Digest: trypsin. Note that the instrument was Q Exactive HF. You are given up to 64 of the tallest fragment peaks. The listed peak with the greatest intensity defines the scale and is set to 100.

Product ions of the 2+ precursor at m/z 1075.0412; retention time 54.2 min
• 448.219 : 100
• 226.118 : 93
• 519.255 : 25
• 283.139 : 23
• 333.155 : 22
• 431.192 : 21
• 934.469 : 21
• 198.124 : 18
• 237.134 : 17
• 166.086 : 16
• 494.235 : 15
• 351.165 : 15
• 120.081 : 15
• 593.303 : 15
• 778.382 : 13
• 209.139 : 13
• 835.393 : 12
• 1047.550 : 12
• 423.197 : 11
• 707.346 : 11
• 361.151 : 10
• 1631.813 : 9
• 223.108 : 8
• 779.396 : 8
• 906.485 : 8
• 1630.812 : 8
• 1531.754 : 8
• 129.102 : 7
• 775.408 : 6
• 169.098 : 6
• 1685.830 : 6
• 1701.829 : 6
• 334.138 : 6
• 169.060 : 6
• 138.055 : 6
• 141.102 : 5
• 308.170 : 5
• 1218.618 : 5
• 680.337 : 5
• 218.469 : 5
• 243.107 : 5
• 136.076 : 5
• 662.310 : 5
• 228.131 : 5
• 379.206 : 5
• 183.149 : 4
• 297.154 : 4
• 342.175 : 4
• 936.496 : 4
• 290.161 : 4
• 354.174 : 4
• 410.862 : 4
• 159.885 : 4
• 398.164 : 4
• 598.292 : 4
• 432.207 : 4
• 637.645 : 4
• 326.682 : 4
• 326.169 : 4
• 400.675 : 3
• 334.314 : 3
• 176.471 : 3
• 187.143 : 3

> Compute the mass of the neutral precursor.
Subtract 1.00728 from the m/z and multiply the result by 2: 2148.068 Da.

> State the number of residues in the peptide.
Peptide length = 22 residues.

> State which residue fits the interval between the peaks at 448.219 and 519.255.
The gap amounts to 71.036; the matching residue is alanine (A) at residue mass 71.037.

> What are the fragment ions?
m/z 120.081: imm(F)
m/z 141.102: int AP-CO
m/z 166.086: y1
m/z 169.098: int AP
m/z 198.124: int PQ-CO
m/z 209.139: a2
m/z 223.108: y2
m/z 226.118: int PQ
m/z 228.131: int QV
m/z 237.134: b2
m/z 243.107: int NQ
m/z 283.139: int PQG
m/z 290.161: b3-H2O
m/z 297.154: int APQ
m/z 308.170: b3
m/z 333.155: y3-H2O
m/z 334.138: y3-NH3
m/z 342.175: int NQV
m/z 351.165: y3
m/z 354.174: int APQG
m/z 423.197: b4
m/z 431.192: y4-NH3
m/z 448.219: y4
m/z 494.235: b5
m/z 519.255: y5
m/z 593.303: b6
m/z 707.346: b7
m/z 778.382: b8
m/z 835.393: b9
m/z 934.469: b10
m/z 1047.550: b11
m/z 1218.618: b13
m/z 1531.754: b16
m/z 1630.812: b17
m/z 1631.813: b17 M+1

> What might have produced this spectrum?
HVADAVNAGVLGNANQVAPQGF
Estimated confidence: very high, 99%